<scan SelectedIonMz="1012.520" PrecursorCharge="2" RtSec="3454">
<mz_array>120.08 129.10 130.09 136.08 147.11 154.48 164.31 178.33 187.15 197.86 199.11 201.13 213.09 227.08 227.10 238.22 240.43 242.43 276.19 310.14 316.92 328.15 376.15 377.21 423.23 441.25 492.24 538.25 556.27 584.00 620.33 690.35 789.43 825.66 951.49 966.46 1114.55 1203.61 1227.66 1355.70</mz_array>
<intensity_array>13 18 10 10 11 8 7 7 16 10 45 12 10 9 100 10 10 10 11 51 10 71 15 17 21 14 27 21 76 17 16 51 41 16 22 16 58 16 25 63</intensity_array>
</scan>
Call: PETIDLGALYLSMKDTEK
Reliability: 99%
Theoretical neutral mass: 2023.0184 Da | Source protein: Pleckstrin (PLEK, P08567) | Protein positions: 121-138 | Taxon: Homo sapiens | Precursor neutral mass: 2023.025 Da | Stretches of unproven order: P1-E2, I4-D5, G7-L9, L11-M13, K14-D15, T16-E17
Marked peaks: 147.11 = y1 +K | 377.21 = y3 +TE | 620.33 = y5 +KD | 951.49 = y8 +LSM | 1114.55 = y9 +Y | 1355.70 = y12 +GAL | 227.10 = b2 +PE | 328.15 = b3 +T | 556.27 = b5 +ID | 129.10 = y1-18 | 130.09 = y1-17 | 310.14 = b3-18 | 423.23 = b4-18 | 538.25 = b5-18 | 199.11 = a2 | 201.13 = int. LS | 136.08 = imm Y

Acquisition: Sample organism: Homo sapiens. Fragmentation mode: HCD.